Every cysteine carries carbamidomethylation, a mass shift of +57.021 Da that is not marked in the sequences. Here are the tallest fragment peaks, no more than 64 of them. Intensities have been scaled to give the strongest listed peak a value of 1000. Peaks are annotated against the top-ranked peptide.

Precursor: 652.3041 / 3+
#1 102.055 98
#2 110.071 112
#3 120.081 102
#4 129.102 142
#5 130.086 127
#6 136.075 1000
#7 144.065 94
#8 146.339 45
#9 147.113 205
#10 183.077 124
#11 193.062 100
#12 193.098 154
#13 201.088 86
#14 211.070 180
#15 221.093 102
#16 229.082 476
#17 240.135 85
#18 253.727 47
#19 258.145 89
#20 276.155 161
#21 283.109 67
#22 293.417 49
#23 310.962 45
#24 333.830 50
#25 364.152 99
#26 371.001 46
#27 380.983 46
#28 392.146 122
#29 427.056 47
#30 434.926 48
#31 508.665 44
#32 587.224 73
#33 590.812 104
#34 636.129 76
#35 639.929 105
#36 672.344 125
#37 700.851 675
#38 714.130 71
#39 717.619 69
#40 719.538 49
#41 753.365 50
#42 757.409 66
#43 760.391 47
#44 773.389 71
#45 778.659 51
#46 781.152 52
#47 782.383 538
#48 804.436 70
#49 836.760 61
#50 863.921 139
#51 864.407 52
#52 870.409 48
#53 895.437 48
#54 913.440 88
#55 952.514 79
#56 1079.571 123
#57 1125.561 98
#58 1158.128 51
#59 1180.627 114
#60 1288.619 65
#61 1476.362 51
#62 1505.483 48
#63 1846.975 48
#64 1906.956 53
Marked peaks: 147.113 (y1); 276.155 (y2); 804.436 (y6); 1079.571 (y9); 1180.627 (y10); 590.812 (y10++); 672.344 (y11++); 700.851 (y12++); 782.383 (y13++); 863.921 (y14++); 229.082 (b2); 392.146 (b3); 129.102 (y1-H2O); 130.086 (y1-NH3); 258.145 (y2-H2O); 773.389 (y13-H2O++); 211.070 (b2-H2O); 144.065 (a1); 201.088 (a2); 364.152 (a3); 193.098 (internal GY-CO); 221.093 (internal GY); 102.055 (Imm-E); 120.081 (Imm-F); 136.075 (Imm-Y)
Candidate: (+42.01)-EGYYGYTGAFRCLVEK
Estimated probability: 99%
Modified residues: acetylation on the N-terminus
Formula: C89H127N21O27S
Calculated mass: 1953.8931 Da
Precursor mass error: -1.3 ppm
From protein: Serotransferrin (TF, P02787)
Location: 531-546
Neutral mass: 1953.890 Da

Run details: organism=Homo sapiens. Enzymatic digestion was performed using trypsin. Which fragmentation method? HCD.